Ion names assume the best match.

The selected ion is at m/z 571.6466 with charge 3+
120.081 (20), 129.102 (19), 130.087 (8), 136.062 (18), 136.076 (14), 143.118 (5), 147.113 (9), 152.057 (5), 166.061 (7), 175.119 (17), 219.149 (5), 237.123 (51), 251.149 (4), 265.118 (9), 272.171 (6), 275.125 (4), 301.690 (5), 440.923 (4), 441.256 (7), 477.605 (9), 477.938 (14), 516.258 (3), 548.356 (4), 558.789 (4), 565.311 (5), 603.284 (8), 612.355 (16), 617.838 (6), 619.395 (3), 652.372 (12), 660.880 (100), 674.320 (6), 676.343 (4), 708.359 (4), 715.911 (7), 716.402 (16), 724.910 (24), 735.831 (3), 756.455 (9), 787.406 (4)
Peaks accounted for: 175.119 (y1), 548.356 (y4), 619.395 (y5), 756.455 (y6), 612.355 (y10^2), 660.880 (y11^2), 440.923 (y11^3), 724.910 (y12^2), 265.118 (b2), 301.690 (y5-NH3^2), 652.372 (y11-NH3^2), 715.911 (y12-H2O^2), 716.402 (y12-NH3^2), 237.123 (a2), 565.311 (int. PPVRD), 120.081 (immonium F), 136.076 (immonium Y)
Hits:
1. TYQPPVRDHAFILR, probability 99%
PTMs: none
Monoisotopic mass: 1711.9158 Da
Precursor mass error: +1.3 ppm
Explained intensity: 66%
Backbone bonds with an ion: 7 of 13
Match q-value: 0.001
Observed mass: 1711.918 Da
Residues the ladder does not order: T1-Y2, P5-D8, F11-L13

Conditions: The sample under study is from Caulobacter vibrioides NA1000. The sample: strain: NA1000; material: cells; genotype: wild type; time: exponential phase; medium: PYE; extract: SCX fraction, IMAC phosphopeptide enrichment. Digested with trypsin. The instrument was Q Exactive, and the fragmentation method was HCD.